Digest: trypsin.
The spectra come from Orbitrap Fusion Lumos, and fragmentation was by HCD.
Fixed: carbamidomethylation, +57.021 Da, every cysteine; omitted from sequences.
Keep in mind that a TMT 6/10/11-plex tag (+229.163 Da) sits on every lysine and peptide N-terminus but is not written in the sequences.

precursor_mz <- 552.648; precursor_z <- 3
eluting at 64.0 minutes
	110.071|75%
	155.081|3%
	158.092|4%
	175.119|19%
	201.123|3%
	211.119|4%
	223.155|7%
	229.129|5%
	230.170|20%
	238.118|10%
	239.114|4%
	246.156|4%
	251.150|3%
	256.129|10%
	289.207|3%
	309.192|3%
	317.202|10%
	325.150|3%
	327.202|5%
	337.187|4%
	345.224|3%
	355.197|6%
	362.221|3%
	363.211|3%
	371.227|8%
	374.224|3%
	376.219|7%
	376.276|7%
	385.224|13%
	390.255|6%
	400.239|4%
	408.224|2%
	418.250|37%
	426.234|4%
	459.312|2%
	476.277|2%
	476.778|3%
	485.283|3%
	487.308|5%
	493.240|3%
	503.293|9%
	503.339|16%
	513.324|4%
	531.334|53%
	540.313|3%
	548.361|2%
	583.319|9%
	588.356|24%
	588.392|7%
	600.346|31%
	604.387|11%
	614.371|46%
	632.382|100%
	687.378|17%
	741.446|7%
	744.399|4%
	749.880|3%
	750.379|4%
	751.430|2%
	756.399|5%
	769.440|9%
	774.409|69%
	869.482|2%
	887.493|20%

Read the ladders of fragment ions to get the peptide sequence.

A neutral mass of 1654.922 Da follows from the precursor at m/z 552.648 with charge 3+.

Reading the y ions from the C-terminus, with water plus a proton (19.018) as the start:
y1 175.119: +156.101 = R
y2 246.156: +71.037 = A
y3 345.224: +99.068 = V
y5 503.293: +158.069 = a gap that could be A + S, or G + T
y6 600.346: +97.053 = P
y7 687.378: +87.032 = S
y8 774.409: +87.031 = S
y9 887.493: +113.084 = L/I
Last y ion to MH+: 768.44 = a gap that this step does not resolve

Beginning at a proton (1.007), read the b ions from the N-terminus:
b1 317.202: +316.195 = S with the terminal +229.16
b2 418.250: +101.048 = T
b3 531.334: +113.084 = L/I
b4 632.382: +101.048 = T
b5 769.440: +137.058 = H

That gives STLTHLSSP(158.069 Da)VAR; these steps do not settle the rest. L stands for leucine or isoleucine, which have the same mass.

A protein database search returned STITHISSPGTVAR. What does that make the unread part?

158.069: GT, 158.069 by calculation
Its calculated mass is 1654.921 Da, and the precursor gives 1654.922.

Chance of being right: 99%
Annotation:
immonium H: 110.07
internal-PG: 155.08
y1-NH3: 158.09
y1: 175.12
internal-IS: 201.12
internal-TH-CO: 211.12
internal-HI-CO: 223.16
y2-NH3: 229.13
tag ion: 230.17
internal-PGT-H2O: 238.12
internal-TH: 239.11
y2: 246.16
internal-HI: 251.15
internal-PGT: 256.13
a1: 289.21
b1: 317.20
y3: 345.22
internal-PGTV: 355.20
b5-H2O^2+: 376.22
b5^2+: 385.22
a2: 390.26
b2-H2O: 400.24
b2: 418.25
internal-PGTVA: 426.23
b7-H2O^2+: 476.28
b7-H2O^2+ 13C: 476.78
b7^2+: 485.28
y5: 503.29
a3: 503.34
b3-H2O: 513.32
b3: 531.33
y6-NH3: 583.32
y6: 600.35
a4: 604.39
b4-H2O: 614.37
b4: 632.38
y7: 687.38
a5: 741.45
b5-H2O: 751.43
y8-H2O: 756.40
b5: 769.44
y8: 774.41
y9-H2O: 869.48
y9: 887.49